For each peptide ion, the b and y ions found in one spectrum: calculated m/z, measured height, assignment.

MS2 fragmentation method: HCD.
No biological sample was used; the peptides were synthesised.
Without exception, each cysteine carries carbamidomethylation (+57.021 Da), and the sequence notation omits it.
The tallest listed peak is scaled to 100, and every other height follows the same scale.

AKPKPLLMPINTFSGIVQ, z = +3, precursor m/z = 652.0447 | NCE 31
147.0764	100	y1
200.1394	12	b2
246.1448	43	y2
297.1921	1	b3
359.2289	1	y3
425.2871	2	b4
488.8043	1	b9²⁺
503.2824	1	y5
602.3677	4	b11²⁺
652.8916	11	b12²⁺
726.4258	4	b13²⁺
748.5080	5	b7
769.9418	3	b14²⁺
798.4525	17	b15²⁺
854.9946	11	b16²⁺
879.5485	15	b8
904.5287	3	b17²⁺
976.6012	1	b9
1075.5782	1	y10
1089.6853	4	b10
1203.7283	2	b11
1304.7759	1	b12
1451.8444	1	b13
1595.8978	1	b15

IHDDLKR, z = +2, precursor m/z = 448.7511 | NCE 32
175.1190	17	y1
251.1503	21	b2
366.1772	1	b3
392.2090	100	y6²⁺
416.2980	12	y3
481.2041	4	b4
531.3250	13	y4
646.3519	58	y5
783.4108	9	y6

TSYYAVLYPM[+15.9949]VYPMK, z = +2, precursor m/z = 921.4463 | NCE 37
147.1128	15	y1
189.0870	11	b2
278.1533	15	y2
352.1503	20	b3
375.2061	100	y3
515.2136	7	b4
538.2694	65	y4
586.2507	10	b5
637.3378	11	y5
685.3192	3	b6
881.4260	39	y7
1044.4893	14	y8
1157.5734	8	y9
1256.6417	3	y10

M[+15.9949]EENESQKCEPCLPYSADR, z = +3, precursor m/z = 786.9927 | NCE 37
175.1190	25	y1
277.0853	14	b2
290.1459	1	y2
354.6692	8	y6²⁺
361.1830	3	y3
406.1279	11	b3
448.2150	12	y4
520.1708	2	b4
539.7529	2	y9²⁺
611.2784	15	y5
649.2134	5	b5
708.3311	100	y6
748.3370	2	y12²⁺
821.4152	16	y7
864.3040	1	b7
977.4251	1	y16²⁺
981.4459	11	y8
1078.4987	59	y9
1152.4296	1	b9
1207.5413	10	y10
1281.4722	3	b10
1367.5719	12	y11
1495.6669	3	y12

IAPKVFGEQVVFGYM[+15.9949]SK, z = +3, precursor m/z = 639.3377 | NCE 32
147.1128	7	y1
185.1284	42	b2
234.1448	7	y2
374.6703	7	y6²⁺
381.1802	15	y3
421.7422	2	b8²⁺
485.7715	18	b9²⁺
509.3446	5	b5
535.3057	5	b10²⁺
544.2436	15	y4
601.2650	63	y5
656.4130	5	b6
748.3334	100	y6
768.4165	4	b14²⁺
842.4771	16	b8
847.4019	52	y7
866.4424	11	y15²⁺
901.9609	2	y16²⁺
946.4703	11	y8
970.5356	41	b9
1069.6040	14	b10
1168.6725	3	b11
1407.6613	2	y12

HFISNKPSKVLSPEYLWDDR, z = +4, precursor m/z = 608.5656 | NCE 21
285.1346	5	b2
290.1459	16	y2
296.1297	11	y4²⁺
352.6718	22	y5²⁺
364.1979	6	b6²⁺
405.1729	20	y3
434.2034	16	y6²⁺
485.2507	5	b4
522.2876	35	b14³⁺
547.2511	21	y8²⁺
576.6420	66	b15³⁺
591.2521	100	y4
614.3367	56	b16³⁺
669.8801	20	b12²⁺
676.3632	6	b17³⁺
704.3362	38	y5
765.3987	7	y19³⁺
782.9277	38	b14²⁺
852.9332	8	y14²⁺
864.4594	42	b15²⁺
867.3995	18	y6
921.0015	12	b16²⁺

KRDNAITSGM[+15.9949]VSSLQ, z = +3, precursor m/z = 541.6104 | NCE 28
147.0764	100	y1
260.1605	16	y2
347.1925	1	y3
349.7008	3	b6²⁺
400.2247	2	b7²⁺
400.2303	2	b3
434.2245	1	y4
472.2514	3	b9²⁺
514.2732	2	b4
533.2930	1	y5
545.7691	26	b10²⁺
585.3104	2	b5
595.3033	24	b11²⁺
638.8193	18	b12²⁺
680.3284	1	y6
682.3354	39	b13²⁺
698.3944	7	b6
738.8774	41	b14²⁺
799.4421	3	b7
886.4741	2	b8
943.4955	1	b9
1090.5310	1	b10

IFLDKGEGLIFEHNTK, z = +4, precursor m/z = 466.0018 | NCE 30
147.1128	28	y1
248.1605	7	y2
250.1348	8	y4²⁺
261.1598	27	b2
362.2034	13	y3
388.1903	43	y6²⁺
444.7323	21	y7²⁺
458.2455	10	y12³⁺
496.5878	13	y13³⁺
499.2623	30	y4
529.7851	6	y9²⁺
534.2825	60	y14³⁺
572.2982	6	b15³⁺
583.3053	64	y15³⁺
622.8171	19	y11²⁺
628.3049	31	y5
686.8646	22	y12²⁺
744.3781	33	y13²⁺
775.3734	100	y6
800.9201	7	y14²⁺
860.4512	32	b8
888.4574	18	y7
973.5353	15	b9

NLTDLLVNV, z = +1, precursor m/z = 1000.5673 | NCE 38
228.1343	100	b2
232.1292	7	y2
329.1819	15	b3
444.2089	69	b4
557.2930	27	b5
670.3770	12	b6

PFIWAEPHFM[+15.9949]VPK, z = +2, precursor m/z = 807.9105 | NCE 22
147.1128	3	y1
244.1656	35	y2
245.1284	46	b2
343.2340	7	y3
358.2125	51	b3
490.2694	8	y4
544.2918	22	b4
615.3289	30	b5
629.3079	20	y10²⁺
637.3378	10	y5
685.8499	52	y11²⁺
686.3314	25	b11²⁺
734.8577	2	b12²⁺
744.3715	58	b6
759.3841	13	y12²⁺
774.3967	7	y6
871.4495	100	y7
978.4832	2	b8
1000.4921	40	y8
1071.5292	48	y9
1125.5516	2	b9
1257.6085	66	y10
1272.5870	6	b10
1370.6925	12	y11
1371.6554	36	b11

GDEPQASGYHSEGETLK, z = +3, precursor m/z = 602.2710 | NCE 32
147.1128	25	y1
173.0557	49	b2
260.1969	10	y2
302.0983	11	b3
361.2445	11	y3
450.7247	19	y8²⁺
532.2563	4	y9²⁺
547.3086	12	y5
560.7671	17	y10²⁺
565.2309	2	b11²⁺
598.2467	1	b6
604.2831	53	y11²⁺
639.8017	80	y12²⁺
676.3512	11	y6
703.8309	23	y13²⁺
752.3574	100	y14²⁺
763.3832	38	y7
900.4421	20	y8
1063.5055	4	y9
1120.5270	7	y10
1207.5590	12	y11
1278.5961	15	y12

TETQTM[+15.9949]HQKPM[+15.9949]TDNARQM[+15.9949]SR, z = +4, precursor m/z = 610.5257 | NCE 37
175.1190	10	y1
231.0975	100	b2
262.1510	4	y2
269.1261	2	y4²⁺
332.1452	9	b3
382.6952	4	y6²⁺
409.1864	3	y3
439.7167	45	y7²⁺
446.8678	12	y11³⁺
489.5661	2	y12³⁺
497.2302	14	y8²⁺
537.2449	15	y4
547.7540	11	y9²⁺
551.2533	7	b9²⁺
561.2515	7	b5
577.9387	21	y14³⁺
621.2717	8	y10²⁺
626.9504	7	y15³⁺
660.6330	21	y16³⁺
669.7981	49	y11²⁺
677.6388	4	b17³⁺
693.3461	5	y5
733.8456	30	y12²⁺
737.0018	19	y18³⁺
780.0159	3	y19³⁺
797.8749	11	y13²⁺
866.4043	8	y14²⁺
878.4261	5	y7